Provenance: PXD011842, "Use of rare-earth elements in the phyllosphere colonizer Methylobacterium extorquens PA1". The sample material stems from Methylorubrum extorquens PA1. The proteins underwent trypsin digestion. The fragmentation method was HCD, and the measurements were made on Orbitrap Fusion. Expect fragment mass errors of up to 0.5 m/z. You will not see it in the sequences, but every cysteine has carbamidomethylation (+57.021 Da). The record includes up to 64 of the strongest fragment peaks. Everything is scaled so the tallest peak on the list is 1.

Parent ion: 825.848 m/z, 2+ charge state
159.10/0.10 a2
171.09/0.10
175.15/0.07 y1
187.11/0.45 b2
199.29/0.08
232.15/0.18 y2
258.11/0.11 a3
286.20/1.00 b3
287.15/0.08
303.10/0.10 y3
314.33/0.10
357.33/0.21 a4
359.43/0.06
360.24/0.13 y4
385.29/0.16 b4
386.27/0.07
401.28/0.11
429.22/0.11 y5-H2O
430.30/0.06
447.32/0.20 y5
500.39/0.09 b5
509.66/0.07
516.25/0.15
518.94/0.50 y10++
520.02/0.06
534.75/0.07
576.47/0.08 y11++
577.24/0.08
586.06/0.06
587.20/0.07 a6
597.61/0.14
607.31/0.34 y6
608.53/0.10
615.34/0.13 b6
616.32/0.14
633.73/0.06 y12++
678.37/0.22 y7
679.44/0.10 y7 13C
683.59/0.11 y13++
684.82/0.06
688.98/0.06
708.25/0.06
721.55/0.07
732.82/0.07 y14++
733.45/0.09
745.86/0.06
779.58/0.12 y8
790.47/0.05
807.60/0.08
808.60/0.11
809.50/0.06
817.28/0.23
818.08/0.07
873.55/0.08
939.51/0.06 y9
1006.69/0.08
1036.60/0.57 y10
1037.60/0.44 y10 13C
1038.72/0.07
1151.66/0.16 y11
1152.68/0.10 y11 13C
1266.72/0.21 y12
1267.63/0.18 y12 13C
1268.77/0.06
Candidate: GEVVDDPCTACSGAGR (very strong, 99%)
Modifications: only the fixed ones
Chemical formula: C63H103N21O27S2
Monoisotopic mass: 1649.6774 Da
Explained intensity: 69%
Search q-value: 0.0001
Species: Methylorubrum extorquens
Order taken from the database: G1-E2